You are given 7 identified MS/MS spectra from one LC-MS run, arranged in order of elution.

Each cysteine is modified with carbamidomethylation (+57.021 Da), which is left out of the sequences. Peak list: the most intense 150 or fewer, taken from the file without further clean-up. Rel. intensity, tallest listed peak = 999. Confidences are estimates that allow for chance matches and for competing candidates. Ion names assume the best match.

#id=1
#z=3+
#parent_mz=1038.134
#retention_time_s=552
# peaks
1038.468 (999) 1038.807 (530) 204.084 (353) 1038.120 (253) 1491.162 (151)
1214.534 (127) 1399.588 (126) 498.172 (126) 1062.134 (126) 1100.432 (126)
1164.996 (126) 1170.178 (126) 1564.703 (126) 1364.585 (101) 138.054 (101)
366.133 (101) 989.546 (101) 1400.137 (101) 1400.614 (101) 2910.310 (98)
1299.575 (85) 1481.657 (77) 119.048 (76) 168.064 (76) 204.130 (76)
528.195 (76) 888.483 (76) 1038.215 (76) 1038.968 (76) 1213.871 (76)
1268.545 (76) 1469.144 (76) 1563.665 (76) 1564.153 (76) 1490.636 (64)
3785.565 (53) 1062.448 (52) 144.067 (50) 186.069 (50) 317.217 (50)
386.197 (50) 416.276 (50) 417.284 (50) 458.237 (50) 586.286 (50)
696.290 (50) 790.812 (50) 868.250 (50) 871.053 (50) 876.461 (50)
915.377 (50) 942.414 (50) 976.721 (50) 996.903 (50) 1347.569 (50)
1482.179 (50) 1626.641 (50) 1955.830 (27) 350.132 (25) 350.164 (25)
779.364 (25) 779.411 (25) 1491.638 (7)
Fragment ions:
317.22,y3 +LGK
888.48,y9
989.55,y10 +T
1165.00,y21 2+
1214.53,y22 2+ +V
1299.58,y24 2+ +AV
386.20,b4
586.29,b6 +EA
915.38,b17 2+
996.90,b18 2+ +Y
1062.45,b19 2+ +M
1491.16,y28-NH3 2+
Putative peptide: NSLAEAVVEGTGDHCCEYMTGGCVVVLGK (prob. 0.90)
Calculated monoisotopic mass: 3111.3770 Da | Bond coverage: 10 of 28 | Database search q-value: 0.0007

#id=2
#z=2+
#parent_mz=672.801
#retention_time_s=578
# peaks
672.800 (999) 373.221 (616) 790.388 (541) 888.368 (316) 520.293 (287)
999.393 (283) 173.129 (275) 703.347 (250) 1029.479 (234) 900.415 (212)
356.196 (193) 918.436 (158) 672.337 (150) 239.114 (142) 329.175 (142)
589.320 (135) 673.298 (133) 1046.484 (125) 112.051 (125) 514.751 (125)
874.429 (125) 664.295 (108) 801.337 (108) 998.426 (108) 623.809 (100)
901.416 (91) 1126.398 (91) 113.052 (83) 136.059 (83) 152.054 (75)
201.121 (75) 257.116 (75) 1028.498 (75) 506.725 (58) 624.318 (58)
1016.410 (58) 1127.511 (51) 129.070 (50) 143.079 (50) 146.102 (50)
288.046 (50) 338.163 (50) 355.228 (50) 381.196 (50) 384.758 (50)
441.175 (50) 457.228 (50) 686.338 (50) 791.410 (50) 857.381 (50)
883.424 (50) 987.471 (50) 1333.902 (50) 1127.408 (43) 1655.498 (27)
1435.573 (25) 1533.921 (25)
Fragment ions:
373.22,y3 +PTR
520.29,y4 +F
801.34,y6 +NS[Phospho]
888.37,y7 +S
1016.41,y8 +Q
201.12,b2 +SL
356.20,y3-NH3
589.32,y5-H3PO4
703.35,y6-H3PO4
790.39,y7-H3PO4
918.44,y8-H3PO4
998.43,y8-H2O
999.39,y8-NH3
1046.48,y9-H3PO4
173.13,a2
623.81,precursor-H3PO4 2+
664.30,precursor-NH3 2+
672.80,precursor 2+
673.30,precursor 2+ 13C
Putative peptide: SLQQSNS[Phospho]FPTR (prob. 0.99)
Calculated monoisotopic mass: 1343.5871 Da | Bond coverage: 6 of 10 | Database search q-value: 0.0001

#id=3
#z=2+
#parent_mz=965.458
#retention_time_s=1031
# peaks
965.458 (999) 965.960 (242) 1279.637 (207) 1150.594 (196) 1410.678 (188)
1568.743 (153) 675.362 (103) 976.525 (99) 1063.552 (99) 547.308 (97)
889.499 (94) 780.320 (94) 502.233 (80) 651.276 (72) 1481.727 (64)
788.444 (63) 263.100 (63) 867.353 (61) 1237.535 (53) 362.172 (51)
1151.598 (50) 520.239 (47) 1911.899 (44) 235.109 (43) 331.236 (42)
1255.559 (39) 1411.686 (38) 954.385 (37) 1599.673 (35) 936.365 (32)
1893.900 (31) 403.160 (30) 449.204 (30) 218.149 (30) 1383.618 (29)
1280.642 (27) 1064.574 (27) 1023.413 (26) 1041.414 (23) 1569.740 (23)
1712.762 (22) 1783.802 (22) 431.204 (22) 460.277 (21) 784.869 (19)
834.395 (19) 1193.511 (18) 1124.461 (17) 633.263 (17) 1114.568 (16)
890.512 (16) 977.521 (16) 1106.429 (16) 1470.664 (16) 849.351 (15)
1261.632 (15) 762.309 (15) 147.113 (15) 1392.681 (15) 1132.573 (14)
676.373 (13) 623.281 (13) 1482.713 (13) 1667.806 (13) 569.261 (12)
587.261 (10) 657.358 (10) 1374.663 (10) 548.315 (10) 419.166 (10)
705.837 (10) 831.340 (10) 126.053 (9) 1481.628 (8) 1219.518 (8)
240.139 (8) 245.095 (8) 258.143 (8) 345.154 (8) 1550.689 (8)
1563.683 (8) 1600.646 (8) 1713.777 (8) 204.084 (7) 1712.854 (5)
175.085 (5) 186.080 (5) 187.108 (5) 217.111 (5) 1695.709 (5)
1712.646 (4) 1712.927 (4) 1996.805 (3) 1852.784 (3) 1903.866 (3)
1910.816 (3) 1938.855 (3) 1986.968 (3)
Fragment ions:
147.11,y1 +K
218.15,y2 +A
331.24,y3 +I
460.28,y4 +E
547.31,y5 +S
675.36,y6 +Q
788.44,y7 +I
889.50,y8 +T
976.53,y9 +S
1063.55,y10 +S
1150.59,y11 +S
1279.64,y12 +E
1410.68,y13 +M
705.84,y13 2+
1481.73,y14 +A
1568.74,y15 +S
784.87,y15 2+
1667.81,y16 +V
834.40,y16 2+
263.10,b2 +DF
362.17,b3 +V
449.20,b4 +S
520.24,b5 +A
651.28,b6 +M
780.32,b7 +E
867.35,b8 +S
954.39,b9 +S
1041.41,b10 +S
1255.56,b12 +TI
1383.62,b13 +Q
1470.66,b14 +S
1599.67,b15 +E
1712.76,b16 +I
1783.80,b17 +A
657.36,y6-H2O
1132.57,y11-H2O
1261.63,y12-H2O
1392.68,y13-H2O
245.10,b2-H2O
502.23,b5-H2O
633.26,b6-H2O
762.31,b7-H2O
849.35,b8-H2O
936.37,b9-H2O
1023.41,b10-H2O
1124.46,b11-H2O
1237.54,b12-H2O
1695.71,b16-NH3
235.11,a2
623.28,a6
965.46,precursor 2+
187.11,int. VS
258.14,int. VSA
548.32,y5 13C
965.96,precursor 2+ 13C
977.52,y9 13C
1151.60,y11 13C
1280.64,y12 13C
1411.69,y13 13C
1569.74,y15 13C
1713.78,b16 13C
Putative peptide: DFVSAMESSSTIQSEIAK (prob. 0.99)
Calculated monoisotopic mass: 1928.9037 Da | Bond coverage: 16 of 17 | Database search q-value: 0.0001 | Organism: Arabidopsis thaliana

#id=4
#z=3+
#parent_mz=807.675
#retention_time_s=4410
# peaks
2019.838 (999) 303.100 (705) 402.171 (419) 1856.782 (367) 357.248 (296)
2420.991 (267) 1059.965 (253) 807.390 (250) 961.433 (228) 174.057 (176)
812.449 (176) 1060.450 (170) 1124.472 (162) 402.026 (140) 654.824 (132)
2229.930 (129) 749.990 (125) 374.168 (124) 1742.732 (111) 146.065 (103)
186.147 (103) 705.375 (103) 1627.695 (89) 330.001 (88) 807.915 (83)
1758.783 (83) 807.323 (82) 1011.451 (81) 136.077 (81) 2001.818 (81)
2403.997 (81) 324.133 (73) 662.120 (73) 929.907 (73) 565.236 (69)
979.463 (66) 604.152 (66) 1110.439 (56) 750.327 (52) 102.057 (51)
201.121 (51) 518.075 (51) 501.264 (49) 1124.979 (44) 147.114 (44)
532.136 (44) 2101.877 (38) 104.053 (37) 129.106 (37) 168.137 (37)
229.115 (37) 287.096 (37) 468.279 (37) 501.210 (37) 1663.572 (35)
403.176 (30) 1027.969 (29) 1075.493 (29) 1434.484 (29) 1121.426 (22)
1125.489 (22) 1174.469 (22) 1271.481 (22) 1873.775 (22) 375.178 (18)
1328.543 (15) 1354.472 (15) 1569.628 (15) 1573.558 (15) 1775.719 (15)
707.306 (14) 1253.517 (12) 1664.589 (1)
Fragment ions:
147.11,y1 +K
357.25,y3 +PI
812.45,y7
979.46,y8 +S[Phospho]
1627.70,y13
1742.73,y14 +D
1856.78,y15 +N
2019.84,y16 +Y
1059.97,y17 2+ +V
1124.47,y18 2+ +E
749.99,y18 3+
174.06,b1 +[Acetyl]-M
303.10,b2 +E
402.17,b3 +V
565.24,b4 +Y
468.28,y4-NH3
961.43,y8-H2O
1758.78,y15-H3PO4
2001.82,y16-H2O
2101.88,y17-NH3
2229.93,y18-H2O
1075.49,y18-H3PO4 2+
1121.43,b9-H2O
146.07,a1
374.17,a3
2420.99,precursor
104.05,M immonium
136.08,Y immonium
403.18,b3 13C
750.33,y18 3+ 13C
1124.98,y18 2+ 13C
1125.49,y18 2+ 13C2
Putative peptide: [Acetyl]-MEVYNDDTEM[Oxidation]RS[Phospho]PETQPIK (prob. 0.95)
Calculated monoisotopic mass: 2419.9913 Da | Bond coverage: 10 of 18 | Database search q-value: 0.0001 | Organism: Arabidopsis thaliana

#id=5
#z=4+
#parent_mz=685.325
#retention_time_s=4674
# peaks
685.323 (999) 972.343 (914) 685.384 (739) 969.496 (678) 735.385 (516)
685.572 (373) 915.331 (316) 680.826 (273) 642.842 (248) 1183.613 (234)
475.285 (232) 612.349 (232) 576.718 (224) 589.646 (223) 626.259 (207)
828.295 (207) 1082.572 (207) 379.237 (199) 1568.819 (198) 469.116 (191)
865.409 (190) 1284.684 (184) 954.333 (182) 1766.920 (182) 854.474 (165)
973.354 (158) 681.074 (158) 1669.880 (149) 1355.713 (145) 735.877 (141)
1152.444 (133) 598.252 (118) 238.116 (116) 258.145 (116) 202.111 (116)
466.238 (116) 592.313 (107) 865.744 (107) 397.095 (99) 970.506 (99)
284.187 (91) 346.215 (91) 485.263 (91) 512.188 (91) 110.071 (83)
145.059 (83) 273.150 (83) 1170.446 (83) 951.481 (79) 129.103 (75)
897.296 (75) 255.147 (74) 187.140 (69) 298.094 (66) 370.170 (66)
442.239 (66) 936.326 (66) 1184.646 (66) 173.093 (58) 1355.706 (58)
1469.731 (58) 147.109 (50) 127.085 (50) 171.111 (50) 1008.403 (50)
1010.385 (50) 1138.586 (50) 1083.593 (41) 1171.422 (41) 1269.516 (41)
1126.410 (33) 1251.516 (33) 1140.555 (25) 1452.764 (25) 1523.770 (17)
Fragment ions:
475.29,y4
612.35,y5 +H
854.47,y7 +EL
969.50,y8 +D
485.26,y8 2+
1082.57,y9 +I
1183.61,y10 +T
592.31,y10 2+
1284.68,y11 +T
642.84,y11 2+
1355.71,y12 +A
1469.73,y13 +N
735.39,y13 2+
1568.82,y14 +V
1669.88,y15 +T
1766.92,y16 +P
589.65,y16 3+
865.41,y24 3+
145.06,b2 +GS
828.30,b8
915.33,b9 +S
972.34,b10 +G
1170.45,b12 +PT
1269.52,b13 +V
129.10,y1-H2O
258.15,y2-NH3
951.48,y8-H2O
897.30,b9-H2O
954.33,b10-H2O
1152.44,b12-H2O
576.72,b12-H2O 2+
1251.52,b13-H2O
626.26,b13-H2O 2+
680.83,precursor-H2O 4+
681.07,precursor-NH3 4+
685.32,precursor 4+
173.09,int. AT
298.09,int. CH
466.24,int. HSLQ
512.19,int. VCHD
110.07,H immonium
685.57,precursor 4+ 13C
865.74,y24 3+ 13C
970.51,y8 13C
973.35,b10 13C
Putative peptide: GSGVCHDDSGPTVNATTIDELHSLQK (prob. 0.99)
Calculated monoisotopic mass: 2737.2613 Da | Bond coverage: 15 of 25 | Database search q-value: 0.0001

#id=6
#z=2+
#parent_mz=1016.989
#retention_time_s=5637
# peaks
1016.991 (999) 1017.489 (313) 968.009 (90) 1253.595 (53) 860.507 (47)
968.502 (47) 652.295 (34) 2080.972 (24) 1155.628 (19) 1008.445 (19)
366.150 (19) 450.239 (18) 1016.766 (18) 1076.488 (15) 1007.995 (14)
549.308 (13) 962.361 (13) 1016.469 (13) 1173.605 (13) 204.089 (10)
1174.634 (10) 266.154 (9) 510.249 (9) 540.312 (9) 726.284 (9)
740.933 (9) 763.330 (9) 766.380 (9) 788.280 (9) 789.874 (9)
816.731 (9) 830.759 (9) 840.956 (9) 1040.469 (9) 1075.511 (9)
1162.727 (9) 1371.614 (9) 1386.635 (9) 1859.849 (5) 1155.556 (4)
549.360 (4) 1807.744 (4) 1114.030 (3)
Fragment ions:
450.24,y3 +FQR
549.31,y4 +V
860.51,y7 +PTL
1253.60,y10 +PES[Phospho]
652.30,b6
1155.63,y10-H3PO4
789.87,y13-H2O 2+
1075.51,b10-H3PO4
968.01,precursor-H3PO4 2+
1008.00,precursor-H2O 2+
1016.99,precursor 2+
540.31,int. PVNTK
968.50,precursor-H3PO4 2+ 13C
1017.49,precursor 2+ 13C
Putative peptide: [Gln->pyro-Glu]-QEPVNTKPES[Phospho]PTLVFQR (prob. 0.90)
Calculated monoisotopic mass: 2031.9667 Da | Bond coverage: 5 of 16 | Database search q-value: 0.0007

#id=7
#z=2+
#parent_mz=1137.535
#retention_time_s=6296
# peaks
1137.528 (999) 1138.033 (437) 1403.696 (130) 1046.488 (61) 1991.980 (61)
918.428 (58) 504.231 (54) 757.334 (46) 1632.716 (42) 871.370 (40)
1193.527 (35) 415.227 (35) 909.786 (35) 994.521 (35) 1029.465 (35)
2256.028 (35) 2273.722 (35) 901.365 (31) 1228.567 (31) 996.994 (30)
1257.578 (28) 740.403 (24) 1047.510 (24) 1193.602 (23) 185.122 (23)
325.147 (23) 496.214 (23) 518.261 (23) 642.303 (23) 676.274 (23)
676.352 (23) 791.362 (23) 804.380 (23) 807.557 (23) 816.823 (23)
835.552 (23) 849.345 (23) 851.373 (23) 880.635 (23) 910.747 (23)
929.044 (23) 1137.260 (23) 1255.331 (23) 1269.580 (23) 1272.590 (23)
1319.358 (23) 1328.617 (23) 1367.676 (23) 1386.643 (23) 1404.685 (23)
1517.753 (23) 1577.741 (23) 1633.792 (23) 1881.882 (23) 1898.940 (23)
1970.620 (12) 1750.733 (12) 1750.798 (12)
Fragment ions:
504.23,y4
804.38,y7 +ATQ
918.43,y8 +N
1046.49,y9 +Q
1193.53,y10 +F
1403.70,y12 +PL
1517.75,y13 +N
642.30,b6
757.33,b7 +D
871.37,b8 +N
1228.57,b11 +PLF
1029.47,y9-NH3
1386.64,y12-NH3
325.15,b3-H2O
1881.88,b17-NH3
1137.53,precursor 2+
1138.03,precursor 2+ 13C
Putative peptide: NVEADIDNPLFQNATQQNDK (prob. 0.90)
Calculated monoisotopic mass: 2273.0560 Da | Bond coverage: 8 of 19 | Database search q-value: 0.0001

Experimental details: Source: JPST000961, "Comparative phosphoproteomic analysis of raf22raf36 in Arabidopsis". The analysed material came from Arabidopsis thaliana. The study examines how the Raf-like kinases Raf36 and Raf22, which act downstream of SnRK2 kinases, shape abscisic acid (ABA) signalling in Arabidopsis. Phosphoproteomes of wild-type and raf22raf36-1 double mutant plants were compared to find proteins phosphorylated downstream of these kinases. The digesting enzyme was trypsin. The measurements were made on TripleTOF 5600.